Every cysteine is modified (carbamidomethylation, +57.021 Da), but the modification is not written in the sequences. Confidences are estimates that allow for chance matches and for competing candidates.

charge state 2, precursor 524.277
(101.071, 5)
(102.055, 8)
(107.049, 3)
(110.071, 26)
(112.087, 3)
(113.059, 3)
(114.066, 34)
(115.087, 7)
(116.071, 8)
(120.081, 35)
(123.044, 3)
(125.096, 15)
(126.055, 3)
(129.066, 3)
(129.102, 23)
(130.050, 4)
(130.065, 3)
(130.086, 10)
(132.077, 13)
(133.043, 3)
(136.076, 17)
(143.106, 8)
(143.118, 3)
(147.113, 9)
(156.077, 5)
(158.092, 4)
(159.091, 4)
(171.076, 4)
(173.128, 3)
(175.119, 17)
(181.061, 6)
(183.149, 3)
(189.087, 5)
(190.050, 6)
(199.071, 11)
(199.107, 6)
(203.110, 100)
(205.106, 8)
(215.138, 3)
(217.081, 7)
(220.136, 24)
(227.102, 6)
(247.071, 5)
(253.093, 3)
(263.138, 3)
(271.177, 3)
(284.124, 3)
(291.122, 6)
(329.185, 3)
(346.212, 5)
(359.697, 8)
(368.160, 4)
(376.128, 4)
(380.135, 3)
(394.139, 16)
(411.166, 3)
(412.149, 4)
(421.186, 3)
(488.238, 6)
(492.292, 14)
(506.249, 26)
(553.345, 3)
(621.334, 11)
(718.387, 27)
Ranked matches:
  ESLPEGFLR [0.99]
PTMs: none | Chemical formula: C47H74N12O15 | Calculated mass: 1046.5397 Da | Share of listed intensity explained: 24% | Bond coverage: 5 of 8 | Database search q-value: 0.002 | Organism: Rattus norvegicus
Explained peaks: Imm-F at 120.081, y6 at 718.387, y1 at 175.119, y4 at 492.292, b2-H2O at 199.071, y5 at 621.334, y6 2+ at 359.697, a1 at 102.055, b2 at 217.081, a2 at 189.087, y1-NH3 at 158.092, Imm-R-NH3 at 112.087, int PEG at 284.124, y2-NH3 at 271.177

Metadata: The sample derives from Rattus norvegicus. Sample details: method: nanoLC-MS/MS, data-dependent acquisition, label-free. Enzyme: trypsin.